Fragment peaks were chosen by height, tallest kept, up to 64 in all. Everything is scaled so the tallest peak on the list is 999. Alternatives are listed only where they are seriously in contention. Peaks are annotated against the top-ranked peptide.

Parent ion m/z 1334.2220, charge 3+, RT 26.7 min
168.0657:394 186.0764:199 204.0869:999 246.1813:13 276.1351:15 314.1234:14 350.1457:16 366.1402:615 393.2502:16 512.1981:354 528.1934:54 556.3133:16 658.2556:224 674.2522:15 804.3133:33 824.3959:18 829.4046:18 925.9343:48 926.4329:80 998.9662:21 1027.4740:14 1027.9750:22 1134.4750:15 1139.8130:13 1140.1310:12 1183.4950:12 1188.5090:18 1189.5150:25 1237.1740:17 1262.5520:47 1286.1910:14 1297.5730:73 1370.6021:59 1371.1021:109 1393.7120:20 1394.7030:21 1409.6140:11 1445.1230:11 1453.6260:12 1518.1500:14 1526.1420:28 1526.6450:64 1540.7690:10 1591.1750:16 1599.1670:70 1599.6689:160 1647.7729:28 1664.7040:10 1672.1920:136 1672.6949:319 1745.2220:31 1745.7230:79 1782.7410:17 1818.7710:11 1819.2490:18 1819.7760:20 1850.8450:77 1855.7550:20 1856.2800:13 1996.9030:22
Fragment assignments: 246.18 (y2 +VK), 393.25 (y3 +F), 556.31 (y4 +Y), 829.40 (y7 +GSE), 926.43 (y8-NH3), 168.07 (HexNAc-2H2O), 186.08 (HexNAc-H2O), 204.09 (HexNAc), 366.14 (HexHexNAc), 528.19 (Hex2HexNAc), 824.40 (Y0++), 925.93 (Y1++), 1027.47 (Y2++), 1189.52 (Y4++), 1647.77 (Y0), 1850.85 (Y1), 276.14 (FQ internal), 1027.98 (Y2++ isotope)
Peptide matches:
1. LAFQNMNGSEYFVK with an N-glycan of about 2353 Da, composition not settled [good, 90%]

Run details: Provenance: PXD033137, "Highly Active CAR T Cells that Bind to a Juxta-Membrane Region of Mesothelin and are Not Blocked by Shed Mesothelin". The sample originates from Homo sapiens. Shed MSLN isolated from ascites on an SS1P immunotoxin anti-MSLN affinity column (NHS-Sepharose), eluted at pH 3.0, fractionated, trypsin digested; LC-MS/MS on Orbitrap Fusion. Recorded for this sample: extract: anti-MSLN affinity-purified shed MSLN, trypsin digest; fraction: fraction 5. The sample was digested using trypsin. The spectra were recorded on Orbitrap Fusion.